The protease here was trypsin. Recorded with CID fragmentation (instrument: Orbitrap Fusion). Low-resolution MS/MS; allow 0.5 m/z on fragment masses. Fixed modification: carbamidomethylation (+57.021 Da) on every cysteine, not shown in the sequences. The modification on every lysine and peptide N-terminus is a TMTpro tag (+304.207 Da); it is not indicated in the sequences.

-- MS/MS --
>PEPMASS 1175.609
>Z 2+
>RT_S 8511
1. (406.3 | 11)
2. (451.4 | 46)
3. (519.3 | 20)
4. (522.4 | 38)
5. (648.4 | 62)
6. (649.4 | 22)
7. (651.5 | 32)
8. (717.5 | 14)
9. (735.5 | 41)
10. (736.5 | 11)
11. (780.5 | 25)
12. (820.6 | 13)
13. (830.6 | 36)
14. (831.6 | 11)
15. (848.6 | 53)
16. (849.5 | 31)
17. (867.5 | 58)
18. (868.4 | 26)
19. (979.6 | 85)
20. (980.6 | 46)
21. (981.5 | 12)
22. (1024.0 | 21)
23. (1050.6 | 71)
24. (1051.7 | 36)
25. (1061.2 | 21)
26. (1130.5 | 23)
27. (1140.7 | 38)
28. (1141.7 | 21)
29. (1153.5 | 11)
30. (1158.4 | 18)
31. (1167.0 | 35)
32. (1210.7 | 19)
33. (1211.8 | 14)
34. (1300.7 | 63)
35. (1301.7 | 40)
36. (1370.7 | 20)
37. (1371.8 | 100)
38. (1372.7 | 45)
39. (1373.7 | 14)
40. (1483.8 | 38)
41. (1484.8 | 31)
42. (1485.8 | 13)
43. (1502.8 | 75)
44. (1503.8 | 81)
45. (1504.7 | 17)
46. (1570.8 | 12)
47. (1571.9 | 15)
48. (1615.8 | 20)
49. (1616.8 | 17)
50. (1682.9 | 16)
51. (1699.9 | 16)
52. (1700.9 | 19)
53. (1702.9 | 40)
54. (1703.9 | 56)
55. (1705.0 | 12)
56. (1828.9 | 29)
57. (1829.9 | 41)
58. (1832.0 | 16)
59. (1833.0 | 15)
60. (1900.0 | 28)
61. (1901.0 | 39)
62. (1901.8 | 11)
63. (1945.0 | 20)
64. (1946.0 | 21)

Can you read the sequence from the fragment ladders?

The precursor at m/z 1175.609, charge 2+, has a neutral mass of 2349.203 Da.

y ions: C-terminus first, starting mass water plus a proton (19.018):
y1 451.4: +432.4 = K(+304.21)
y2 522.4: +71.0 = A
y3 651.5: +129.1 = E
y4 780.5: +129.0 = E
y5 867.5: +87.0 = S
y7 1140.7: +273.2 = tentatively C(+57.02) + L/I, or S + W, order unknown
y8 1300.7: +160.0 = C(+57.02)
y9 1371.8: +71.1 = A
y10 1502.8: +131.0 = M
y11 1615.8: +113.0 = L/I
y12 1702.9: +87.1 = S
y13 1832.0: +129.1 = E
y14 1945.0: +113.0 = L/I
Difference between MH+ and the last y ion: 405.2 = T with the terminal +304.21

Reading from the N-terminal end, the b series starts at a proton (1.007):
b1 406.3: +405.3 = T with the terminal +304.21
b2 519.3: +113.0 = L/I
b3 648.4: +129.1 = E
b4 735.5: +87.1 = S
b5 848.6: +113.1 = L/I
b6 979.6: +131.0 = M
b7 1050.6: +71.0 = A
b8 1210.7: +160.1 = C(+57.02)
b9 1370.7: +160.0 = C(+57.02)
b10 1483.8: +113.1 = L/I
b11 1570.8: +87.0 = S
b12 1699.9: +129.1 = E
b13 1828.9: +129.0 = E
b14 1900.0: +71.1 = A
From the final b ion to the whole peptide (MH+ minus water): 432.2 = K(+304.21)

TLESIMACCLSEEAK, calculated mass 2349.188 Da, is the peptide that was matched. The masses do not tell L from I, so that choice is not read from the ladders.

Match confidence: confident, 99%
Peak identities: 406.3 b1 | 451.4 y1 | 519.3 b2 | 522.4 y2 | 648.4 b3 | 649.4 b3 isotope | 651.5 y3 | 717.5 b4-H2O | 735.5 b4 | 736.5 b4 isotope | 780.5 y4 | 820.6 a5 | 830.6 b5-H2O | 831.6 b5-H2O isotope | 848.6 b5 | 849.5 b5 isotope | 867.5 y5 | 868.4 y5 isotope | 979.6 b6 | 1050.6 b7 | 1051.7 b7 isotope | 1140.7 y7 | 1141.7 y7 isotope | 1167.0 parent-H2O^2 | 1210.7 b8 | 1211.8 b8 isotope | 1300.7 y8 | 1301.7 y8 isotope | 1370.7 b9 | 1371.8 y9 | 1372.7 y9 isotope | 1483.8 b10 | 1484.8 b10 isotope | 1502.8 y10 | 1503.8 y10 isotope | 1570.8 b11 | 1571.9 b11 isotope | 1615.8 y11 | 1616.8 y11 isotope | 1699.9 b12 | 1700.9 b12 isotope | 1702.9 y12 | 1828.9 b13 | 1829.9 b13 isotope | 1832.0 y13 | 1833.0 y13 isotope | 1900.0 b14 | 1901.0 b14 isotope | 1945.0 y14 | 1946.0 y14 isotope